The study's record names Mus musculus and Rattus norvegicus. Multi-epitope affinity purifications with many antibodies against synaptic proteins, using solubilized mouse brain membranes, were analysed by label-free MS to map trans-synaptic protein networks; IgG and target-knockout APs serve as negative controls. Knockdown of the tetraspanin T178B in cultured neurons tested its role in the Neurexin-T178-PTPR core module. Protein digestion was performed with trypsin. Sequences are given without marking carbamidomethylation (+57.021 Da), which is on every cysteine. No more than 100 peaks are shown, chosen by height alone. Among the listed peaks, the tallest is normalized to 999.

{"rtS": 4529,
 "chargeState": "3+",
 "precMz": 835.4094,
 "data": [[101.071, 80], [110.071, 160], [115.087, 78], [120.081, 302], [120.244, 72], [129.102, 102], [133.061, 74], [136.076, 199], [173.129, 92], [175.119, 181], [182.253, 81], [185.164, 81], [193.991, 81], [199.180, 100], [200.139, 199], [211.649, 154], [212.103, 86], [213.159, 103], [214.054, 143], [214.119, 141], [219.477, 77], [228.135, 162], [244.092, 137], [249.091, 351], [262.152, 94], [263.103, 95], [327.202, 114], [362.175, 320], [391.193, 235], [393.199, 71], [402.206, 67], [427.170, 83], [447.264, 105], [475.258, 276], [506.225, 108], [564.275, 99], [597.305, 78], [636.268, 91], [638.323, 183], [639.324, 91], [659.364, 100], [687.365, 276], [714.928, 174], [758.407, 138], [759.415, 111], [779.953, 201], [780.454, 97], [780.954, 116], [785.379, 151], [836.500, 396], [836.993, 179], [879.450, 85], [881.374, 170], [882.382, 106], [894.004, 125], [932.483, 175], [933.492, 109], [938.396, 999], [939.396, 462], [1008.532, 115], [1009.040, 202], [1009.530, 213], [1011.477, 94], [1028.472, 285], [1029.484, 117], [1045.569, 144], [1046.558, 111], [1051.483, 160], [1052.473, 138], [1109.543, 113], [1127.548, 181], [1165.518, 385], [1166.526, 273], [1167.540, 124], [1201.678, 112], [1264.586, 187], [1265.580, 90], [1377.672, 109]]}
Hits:
* TM[Oxidation]IIYFDQVLVNIGNNFDSER: 0.99
Mods: oxidation on M2; Elemental formula: C111H170N28O36S; Matched intensity: 58%; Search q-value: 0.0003; Order taken from the database: T1-M2, D7-Q8, N15-F17, S19-E20
Fragment ions:
Q immonium	101.071
F immonium	120.081
Y immonium	136.076
y1	175.119
int. VL-CO	185.164
int. QV-CO	200.139
int. VL	213.159
int. VN	214.119
int. QV	228.135
int. DQ	244.092
b2	249.091
int. FD	263.103
int. LVN	327.202
b3	362.175
y3	391.193
a4	447.264
b4	475.258
y4	506.225
y5-NH3	636.268
b5	638.323
b5 isotope	639.324
b6	785.379
y7	881.374
y7 isotope	882.382
y8	938.396
y8 isotope	939.396
b8	1028.472
b8 isotope	1029.484
y9	1051.483
b9-H2O	1109.543
b9	1127.548
y10	1165.518
y10 isotope	1166.526
y11	1264.586
y11 isotope	1265.580
y12	1377.672